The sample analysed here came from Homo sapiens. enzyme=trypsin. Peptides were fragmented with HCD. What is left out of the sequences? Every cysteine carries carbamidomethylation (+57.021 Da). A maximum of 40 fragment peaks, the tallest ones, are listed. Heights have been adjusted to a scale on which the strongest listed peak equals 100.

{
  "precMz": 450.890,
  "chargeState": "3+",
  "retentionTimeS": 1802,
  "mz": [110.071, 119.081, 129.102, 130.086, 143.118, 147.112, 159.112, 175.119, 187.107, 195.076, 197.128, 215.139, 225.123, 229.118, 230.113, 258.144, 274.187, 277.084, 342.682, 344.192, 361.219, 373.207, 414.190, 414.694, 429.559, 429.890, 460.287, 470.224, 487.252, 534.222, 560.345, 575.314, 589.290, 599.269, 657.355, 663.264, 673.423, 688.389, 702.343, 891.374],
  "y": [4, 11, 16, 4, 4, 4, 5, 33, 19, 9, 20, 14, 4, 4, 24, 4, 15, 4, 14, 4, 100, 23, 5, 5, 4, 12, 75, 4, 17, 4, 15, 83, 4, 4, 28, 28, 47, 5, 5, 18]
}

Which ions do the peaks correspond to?
- 175.12: y(1)+ +R
- 274.19: y(2)+ +V
- 361.22: y(3)+ +S
- 460.29: y(4)+ +V
- 575.31: y(5)+ +D
- 277.08: b(2)+ +M(+15.99)E
- 534.22: b(4)+ +KE
- 663.26: b(5)+ +E
- 891.37: b(7)+ +LD
- 344.19: y(3)-NH3+
- 470.22: b(4)-CH4SO+
- 599.27: b(5)-CH4SO+
- 429.56: parent-CH4SO+++
- 159.11: internal VS-CO
- 187.11: internal VS
- 229.12: internal LD
- 258.14: internal EK

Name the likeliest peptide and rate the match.
M(+15.99)EKEELDVSVR
Confidence: 0.99
Could also be: none in contention

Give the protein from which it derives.
Anaphase-promoting complex subunit 5 (ANAPC5, Q9UJX4), residues 187 to 197.